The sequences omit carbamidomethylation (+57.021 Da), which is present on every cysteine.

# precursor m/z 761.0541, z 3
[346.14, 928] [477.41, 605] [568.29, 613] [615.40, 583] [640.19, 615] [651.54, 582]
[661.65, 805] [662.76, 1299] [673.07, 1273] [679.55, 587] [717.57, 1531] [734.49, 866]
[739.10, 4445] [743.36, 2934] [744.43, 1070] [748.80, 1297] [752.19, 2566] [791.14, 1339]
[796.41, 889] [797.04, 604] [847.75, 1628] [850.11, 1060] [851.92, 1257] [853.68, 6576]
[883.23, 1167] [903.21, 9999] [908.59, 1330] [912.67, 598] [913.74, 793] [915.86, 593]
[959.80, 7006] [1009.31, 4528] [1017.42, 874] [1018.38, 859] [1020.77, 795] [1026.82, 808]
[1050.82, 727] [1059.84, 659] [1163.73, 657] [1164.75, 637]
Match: YTVIVNDPLMRPIEACYAR
Posterior probability: 0.99
Also possible: none
Modifications: only the fixed ones
Molecular formula: C101H161N27O29S2
Monoisotopic mass: 2280.1395 Da
Cleavages seen: 8 of 18
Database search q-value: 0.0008
Taxon: Staphylococcus aureus
Precursor neutral mass: 2280.140 Da
Order not shown by the fragments: P8-M10, R11-R19
Identified fragments:
  346.14 b3-H2O
  477.41 b4
  568.29 y9²⁺
  739.10 y12²⁺
  752.19 y6-NH3
  796.41 y13²⁺
  853.68 y14²⁺
  903.21 y15²⁺
  959.80 y16²⁺
  1009.31 y17²⁺
  1059.84 y18²⁺

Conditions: The sample material stems from Staphylococcus aureus subsp. aureus str. Newman. Recorded for this sample: strain: Newman; material: cells; medium: chemically defined medium without methionine; treatment: methionine addition after methionine deprivation; dose: 10 mM methionine. Enzyme used for proteolysis: trypsin. Fragments were measured at unit resolution, so match them within 0.5 m/z.